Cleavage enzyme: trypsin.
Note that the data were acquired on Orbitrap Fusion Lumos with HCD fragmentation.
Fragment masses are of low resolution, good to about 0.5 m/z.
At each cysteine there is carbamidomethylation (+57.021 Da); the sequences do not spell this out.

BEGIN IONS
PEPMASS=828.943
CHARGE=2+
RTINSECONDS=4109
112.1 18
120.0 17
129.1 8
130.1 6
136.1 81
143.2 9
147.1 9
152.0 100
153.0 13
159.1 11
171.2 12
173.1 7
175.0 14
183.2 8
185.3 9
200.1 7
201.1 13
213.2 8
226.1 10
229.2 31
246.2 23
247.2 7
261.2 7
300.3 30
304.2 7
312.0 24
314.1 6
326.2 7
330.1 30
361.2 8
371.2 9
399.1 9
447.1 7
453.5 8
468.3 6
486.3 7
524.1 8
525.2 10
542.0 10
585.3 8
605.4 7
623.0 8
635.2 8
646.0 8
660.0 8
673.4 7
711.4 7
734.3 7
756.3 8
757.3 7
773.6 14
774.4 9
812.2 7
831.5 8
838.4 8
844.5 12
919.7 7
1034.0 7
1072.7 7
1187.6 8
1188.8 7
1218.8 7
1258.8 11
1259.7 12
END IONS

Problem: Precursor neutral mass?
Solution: M = (m/z − 1.00728) × 2 = 1655.871 Da.

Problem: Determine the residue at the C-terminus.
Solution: Residue: arginine (R).

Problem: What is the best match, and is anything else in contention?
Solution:
#1 VEAVADDLASLVLDAR | near certain

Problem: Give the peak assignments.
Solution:
y1	175.0
a2	201.1
b2	229.2
y2	246.2
b3	300.3
y3	361.2
a4	371.2
b4	399.1
b6	585.3
y7-17	756.3
y7	773.6
y7 M+1	774.4
y8	844.5
y10	1072.7
y11	1187.6
y11 M+1	1188.8
y12	1258.8

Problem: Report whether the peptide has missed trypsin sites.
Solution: No missed cleavages.

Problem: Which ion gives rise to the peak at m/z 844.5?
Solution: The peak at m/z 844.5 belongs to y8, i.e. the last 8 residues (ASLVLDAR), charge 1+.

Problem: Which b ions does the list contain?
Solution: b2, b3, b4 and b6.